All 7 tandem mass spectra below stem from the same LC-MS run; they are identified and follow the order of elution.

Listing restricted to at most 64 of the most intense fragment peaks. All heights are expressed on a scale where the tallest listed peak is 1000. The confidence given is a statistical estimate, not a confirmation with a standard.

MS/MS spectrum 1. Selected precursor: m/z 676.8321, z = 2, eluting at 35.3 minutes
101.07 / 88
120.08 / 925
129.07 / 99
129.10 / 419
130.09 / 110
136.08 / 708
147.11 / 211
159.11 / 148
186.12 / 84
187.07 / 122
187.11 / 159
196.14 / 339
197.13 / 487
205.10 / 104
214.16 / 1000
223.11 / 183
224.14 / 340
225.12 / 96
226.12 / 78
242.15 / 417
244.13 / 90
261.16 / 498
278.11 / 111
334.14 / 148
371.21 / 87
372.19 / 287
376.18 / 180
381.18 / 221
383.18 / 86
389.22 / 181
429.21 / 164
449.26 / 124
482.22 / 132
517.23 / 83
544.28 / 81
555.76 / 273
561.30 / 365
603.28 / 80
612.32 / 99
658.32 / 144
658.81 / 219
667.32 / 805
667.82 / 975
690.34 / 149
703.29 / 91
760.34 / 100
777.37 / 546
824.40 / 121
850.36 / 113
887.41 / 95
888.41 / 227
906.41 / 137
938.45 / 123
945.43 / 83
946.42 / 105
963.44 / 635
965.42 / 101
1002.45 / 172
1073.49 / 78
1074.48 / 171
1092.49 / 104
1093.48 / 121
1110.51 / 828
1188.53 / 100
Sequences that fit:
1) QLFGESEGKDNK isolated at M+1, 99%
Backbone bonds with an ion: 9 of 11
Matched peaks: 101.07 [a1] | 120.08 [imm(F)] | 129.10 [y1-H2O] | 130.09 [y1-NH3] | 147.11 [y1] | 186.12 [internal GK] | 187.07 [internal GE] | 205.10 [internal FG] | 214.16 [a2] | 224.14 [b2-H2O] | 225.12 [b2-NH3] | 242.15 [b2] | 244.13 [y2-NH3] | 261.16 [y2] | 334.14 [internal FGE] | 371.21 [b3-H2O] | 372.19 [b3-NH3] | 376.18 [y3] | 389.22 [b3] | 429.21 [b4-NH3] | 482.22 [y9^2] | 555.76 [y10^2] | 561.30 [y5] | 603.28 [b11^2] | 667.32 [p-H2O^2] | 667.82 [p-NH3^2] | 690.34 [y6] | 760.34 [y7-NH3] | 777.37 [y7] | 888.41 [y8-H2O] | 906.41 [y8] | 945.43 [y9-H2O] | 946.42 [y9-NH3] | 963.44 [y9] | 1073.49 [b10-H2O] | 1074.48 [b10-NH3] | 1092.49 [y10-H2O] | 1093.48 [y10-NH3] | 1110.51 [y10]

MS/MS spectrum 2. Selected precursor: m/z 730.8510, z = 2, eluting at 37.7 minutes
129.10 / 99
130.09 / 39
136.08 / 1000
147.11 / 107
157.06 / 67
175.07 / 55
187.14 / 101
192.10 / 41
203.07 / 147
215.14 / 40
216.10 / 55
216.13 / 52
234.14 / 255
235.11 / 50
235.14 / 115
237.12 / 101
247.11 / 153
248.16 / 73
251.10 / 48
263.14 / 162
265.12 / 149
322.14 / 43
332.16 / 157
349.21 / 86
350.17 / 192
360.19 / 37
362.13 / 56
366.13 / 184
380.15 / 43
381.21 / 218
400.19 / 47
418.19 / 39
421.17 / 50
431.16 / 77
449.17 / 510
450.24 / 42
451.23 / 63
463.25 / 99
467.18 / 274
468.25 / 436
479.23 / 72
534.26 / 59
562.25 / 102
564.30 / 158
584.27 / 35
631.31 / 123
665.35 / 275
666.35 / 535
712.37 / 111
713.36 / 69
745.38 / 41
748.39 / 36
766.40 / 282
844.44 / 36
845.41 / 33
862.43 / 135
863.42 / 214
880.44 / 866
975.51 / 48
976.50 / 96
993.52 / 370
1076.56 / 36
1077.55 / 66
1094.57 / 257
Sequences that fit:
1) SDYTINTTTNTTK isolated at M+1, 99%
Backbone bonds with an ion: 11 of 12
Matched peaks: 129.10 [y1-H2O] | 130.09 [y1-NH3] | 136.08 [imm(Y)] | 147.11 [y1] | 175.07 [a2] | 187.14 [internal TI-CO] | 203.07 [b2] | 215.14 [internal TI] | 216.10 [internal NT] | 237.12 [internal YT-CO] | 247.11 [internal YT-H2O] | 248.16 [y2] | 265.12 [internal YT] | 349.21 [y3] | 366.13 [b3] | 418.19 [internal NTTT] | 449.17 [b4-H2O] | 463.25 [y4] | 467.18 [b4] | 562.25 [b5-H2O] | 564.30 [y5] | 665.35 [y6] | 666.35 [y6+i] | 748.39 [y7-H2O] | 766.40 [y7] | 862.43 [y8-H2O] | 863.42 [y8-NH3] | 880.44 [y8] | 975.51 [y9-H2O] | 976.50 [y9-NH3] | 993.52 [y9] | 1076.56 [y10-H2O] | 1077.55 [y10-NH3] | 1094.57 [y10]

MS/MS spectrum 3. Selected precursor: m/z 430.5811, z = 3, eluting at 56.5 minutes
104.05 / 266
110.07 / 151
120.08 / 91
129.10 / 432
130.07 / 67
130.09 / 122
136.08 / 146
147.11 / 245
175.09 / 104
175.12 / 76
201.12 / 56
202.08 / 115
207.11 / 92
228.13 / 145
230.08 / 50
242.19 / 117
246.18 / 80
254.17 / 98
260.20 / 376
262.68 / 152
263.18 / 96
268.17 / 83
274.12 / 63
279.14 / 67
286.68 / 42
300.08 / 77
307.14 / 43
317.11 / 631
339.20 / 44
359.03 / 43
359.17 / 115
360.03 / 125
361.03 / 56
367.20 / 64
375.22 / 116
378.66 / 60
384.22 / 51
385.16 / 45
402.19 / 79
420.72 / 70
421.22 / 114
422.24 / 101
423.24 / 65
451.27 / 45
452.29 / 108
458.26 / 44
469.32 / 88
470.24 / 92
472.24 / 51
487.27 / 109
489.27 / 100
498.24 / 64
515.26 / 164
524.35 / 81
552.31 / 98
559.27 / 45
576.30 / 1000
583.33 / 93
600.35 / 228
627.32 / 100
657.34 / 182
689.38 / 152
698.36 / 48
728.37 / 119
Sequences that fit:
1) LKINMISNDLK isolated at M+1, 99%
Backbone bonds with an ion: 8 of 10
Matched peaks: 104.05 [imm(M)] | 129.10 [y1-H2O] | 130.09 [y1-NH3] | 147.11 [y1] | 242.19 [b2] | 260.20 [y2] | 317.11 [internal SND] | 359.17 [internal INM] | 375.22 [y3] | 452.29 [b4-NH3] | 469.32 [b4] | 472.24 [y4-NH3] | 487.27 [internal KINM] | 489.27 [y4] | 559.27 [y5-NH3] | 576.30 [y5] | 583.33 [b5-NH3] | 600.35 [b5] | 689.38 [y6]

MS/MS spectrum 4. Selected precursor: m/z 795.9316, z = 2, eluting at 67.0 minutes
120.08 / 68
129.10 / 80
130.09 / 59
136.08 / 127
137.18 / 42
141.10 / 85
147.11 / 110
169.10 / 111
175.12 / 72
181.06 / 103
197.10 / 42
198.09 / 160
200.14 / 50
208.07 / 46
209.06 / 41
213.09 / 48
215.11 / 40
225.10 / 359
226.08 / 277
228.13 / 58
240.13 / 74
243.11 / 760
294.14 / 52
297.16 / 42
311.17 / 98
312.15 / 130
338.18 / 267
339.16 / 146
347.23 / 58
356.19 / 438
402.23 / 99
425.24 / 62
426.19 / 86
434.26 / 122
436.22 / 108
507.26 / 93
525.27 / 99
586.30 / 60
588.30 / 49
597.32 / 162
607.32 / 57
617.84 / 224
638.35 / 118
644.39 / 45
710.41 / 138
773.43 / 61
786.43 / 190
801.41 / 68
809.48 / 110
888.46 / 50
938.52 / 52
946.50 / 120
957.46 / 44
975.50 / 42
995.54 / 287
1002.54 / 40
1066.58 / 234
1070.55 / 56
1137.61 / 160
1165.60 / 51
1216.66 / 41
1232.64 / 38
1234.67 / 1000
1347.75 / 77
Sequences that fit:
1) QNLPAAGEVLYSSIK isolated at M+1, 99%
Backbone bonds with an ion: 12 of 14
Matched peaks: 129.10 [y1-H2O] | 130.09 [y1-NH3] | 136.08 [imm(Y)] | 141.10 [internal PA-CO] | 147.11 [y1] | 169.10 [internal PA] | 200.14 [internal NL-CO] | 215.11 [a2] | 225.10 [b2-H2O] | 226.08 [b2-NH3] | 228.13 [internal NL] | 240.13 [internal PAA] | 243.11 [b2] | 297.16 [internal PAAG] | 338.18 [b3-H2O] | 339.16 [b3-NH3] | 347.23 [y3] | 356.19 [b3] | 434.26 [y4] | 436.22 [b4-NH3] | 507.26 [b5-NH3] | 525.27 [internal PAAGEV] | 597.32 [y5] | 617.84 [y12^2] | 710.41 [y6] | 786.43 [p-H2O^2] | 809.48 [y7] | 938.52 [y8] | 995.54 [y9] | 1066.58 [y10] | 1137.61 [y11] | 1216.66 [y12-H2O] | 1234.67 [y12] | 1347.75 [y13]

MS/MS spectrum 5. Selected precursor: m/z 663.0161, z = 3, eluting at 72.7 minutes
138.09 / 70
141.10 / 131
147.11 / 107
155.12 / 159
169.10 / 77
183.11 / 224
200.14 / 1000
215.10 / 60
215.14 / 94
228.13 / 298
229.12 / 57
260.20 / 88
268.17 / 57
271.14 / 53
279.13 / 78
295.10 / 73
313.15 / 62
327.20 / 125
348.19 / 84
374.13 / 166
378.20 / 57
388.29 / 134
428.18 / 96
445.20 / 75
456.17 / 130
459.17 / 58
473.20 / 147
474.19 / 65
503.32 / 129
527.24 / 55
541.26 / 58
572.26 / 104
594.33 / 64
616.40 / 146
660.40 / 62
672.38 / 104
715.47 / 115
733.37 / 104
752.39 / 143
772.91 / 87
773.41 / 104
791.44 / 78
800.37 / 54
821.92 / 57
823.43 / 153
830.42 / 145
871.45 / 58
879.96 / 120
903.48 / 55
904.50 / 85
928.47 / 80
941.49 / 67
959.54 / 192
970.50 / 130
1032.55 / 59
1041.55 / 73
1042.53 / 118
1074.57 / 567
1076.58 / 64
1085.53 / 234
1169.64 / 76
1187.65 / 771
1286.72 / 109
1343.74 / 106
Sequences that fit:
1) NLVDSNGVIDEDVLDKLK isolated at M+1, 99%
Backbone bonds with an ion: 14 of 17
Matched peaks: 147.11 [y1] | 200.14 [a2] | 215.10 [internal VD] | 228.13 [b2] | 229.12 [internal ID] | 260.20 [y2] | 271.14 [internal NGV] | 327.20 [b3] | 374.13 [internal DSNG] | 388.29 [y3] | 459.17 [internal DEDV] | 503.32 [y4] | 594.33 [y10^2] | 616.40 [y5] | 672.38 [y12^2] | 715.47 [y6] | 772.91 [y14^2] | 773.41 [y14^2+i] | 821.92 [y15-NH3^2] | 830.42 [y15^2] | 871.45 [y16-NH3^2] | 879.96 [y16^2] | 959.54 [y8] | 1074.57 [y9] | 1169.64 [y10-H2O] | 1187.65 [y10] | 1286.72 [y11] | 1343.74 [y12]

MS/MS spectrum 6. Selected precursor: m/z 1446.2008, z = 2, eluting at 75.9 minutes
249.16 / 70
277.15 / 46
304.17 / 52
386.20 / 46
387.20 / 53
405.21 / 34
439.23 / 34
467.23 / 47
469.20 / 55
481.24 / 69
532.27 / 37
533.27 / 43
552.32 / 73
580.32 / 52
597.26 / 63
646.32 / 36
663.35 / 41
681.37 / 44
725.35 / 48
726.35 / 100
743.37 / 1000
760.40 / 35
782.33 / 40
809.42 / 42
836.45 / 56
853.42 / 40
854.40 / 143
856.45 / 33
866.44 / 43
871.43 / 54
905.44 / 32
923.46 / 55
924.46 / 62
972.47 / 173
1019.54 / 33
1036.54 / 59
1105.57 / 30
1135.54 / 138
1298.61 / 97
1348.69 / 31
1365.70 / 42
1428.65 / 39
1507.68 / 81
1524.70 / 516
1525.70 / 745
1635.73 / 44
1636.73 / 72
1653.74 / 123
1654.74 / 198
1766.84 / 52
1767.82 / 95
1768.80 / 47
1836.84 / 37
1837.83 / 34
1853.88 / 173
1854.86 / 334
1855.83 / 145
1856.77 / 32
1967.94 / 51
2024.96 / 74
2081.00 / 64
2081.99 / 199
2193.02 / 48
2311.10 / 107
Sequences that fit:
1) YIFGVTQGGISLEPEYYTQPNEQQK isolated at M+2, 99%
Backbone bonds with an ion: 18 of 24
Matched peaks: 249.16 [a2] | 277.15 [b2] | 304.17 [internal FGV] | 386.20 [y3-NH3] | 481.24 [b4] | 532.27 [y4] | 533.27 [y4+i] | 552.32 [a5] | 580.32 [b5] | 597.26 [internal PNEQQ] | 646.32 [y5] | 663.35 [b6-H2O] | 681.37 [b6] | 725.35 [y6-H2O] | 726.35 [y6-NH3] | 743.37 [y6] | 809.42 [b7] | 853.42 [y7-H2O] | 854.40 [y7-NH3] | 866.44 [b8] | 871.43 [y7] | 905.44 [b9-H2O] | 923.46 [b9] | 924.46 [b9+i] | 972.47 [y8] | 1019.54 [b10-NH3] | 1036.54 [b10] | 1105.57 [b11-H2O] | 1135.54 [y9] | 1298.61 [y10] | 1348.69 [b13-NH3] | 1365.70 [b13] | 1507.68 [y12-NH3] | 1524.70 [y12] | 1525.70 [y12+i] | 1635.73 [y13-H2O] | 1636.73 [y13-NH3] | 1653.74 [y13] | 1654.74 [y13+i] | 1766.84 [y14] | 1836.84 [y15-NH3] | 1853.88 [y15] | 2081.00 [y18] | 2081.99 [y18+i]

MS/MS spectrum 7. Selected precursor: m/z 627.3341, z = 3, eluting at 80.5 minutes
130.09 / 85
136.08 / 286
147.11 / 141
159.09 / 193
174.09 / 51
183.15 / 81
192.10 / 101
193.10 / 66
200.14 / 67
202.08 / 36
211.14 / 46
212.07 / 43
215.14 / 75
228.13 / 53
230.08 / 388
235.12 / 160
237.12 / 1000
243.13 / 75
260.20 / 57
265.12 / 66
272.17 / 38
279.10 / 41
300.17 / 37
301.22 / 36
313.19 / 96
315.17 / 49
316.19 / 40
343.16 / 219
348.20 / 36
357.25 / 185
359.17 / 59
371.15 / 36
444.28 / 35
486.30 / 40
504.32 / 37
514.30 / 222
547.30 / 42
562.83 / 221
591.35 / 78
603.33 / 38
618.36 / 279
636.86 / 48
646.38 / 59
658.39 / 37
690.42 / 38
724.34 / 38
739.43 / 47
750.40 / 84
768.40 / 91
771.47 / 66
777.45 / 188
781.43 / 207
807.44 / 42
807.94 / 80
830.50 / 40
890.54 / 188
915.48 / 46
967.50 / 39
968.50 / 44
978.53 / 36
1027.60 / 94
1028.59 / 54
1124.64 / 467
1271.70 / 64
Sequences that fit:
1) TYDNLFPHLSVSFPIK isolated at M+2, 99%
Backbone bonds with an ion: 12 of 15
Matched peaks: 130.09 [y1-NH3] | 136.08 [imm(Y)] | 147.11 [y1] | 183.15 [internal PI-CO] | 200.14 [internal NL-CO] | 202.08 [internal DN-CO] | 211.14 [internal PI] | 228.13 [internal NL] | 230.08 [internal DN] | 235.12 [internal PH] | 237.12 [a2] | 260.20 [y2] | 265.12 [b2] | 279.10 [internal YD] | 343.16 [internal DNL] | 348.20 [internal PHL] | 357.25 [y3] | 504.32 [y4] | 514.30 [y9^2] | 562.83 [y10^2] | 591.35 [y5] | 690.42 [y6] | 777.45 [y7] | 807.44 [y14^2] | 807.94 [y14^2+i] | 890.54 [y8] | 1027.60 [y9] | 1124.64 [y10] | 1271.70 [y11]

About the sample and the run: The sample originates from Segatella baroniae B14. Prevotella bryantii B14 was grown anaerobically with or without monensin (ethanol vehicle control) and sampled over 72 h for label-free proteomics. The design compares monensin-treated and control cultures across time points, with triplicate cultures. Protein extraction, SDS-PAGE, in-gel tryptic digest, STAGE tips; nano-LC (C18, 110 min gradient) on Q Exactive HF-X, label-free quantification with MaxQuant. Sample details: strain: B14; material: cells; medium: M2-B. Protease used: trypsin. Note that fragmentation was by HCD.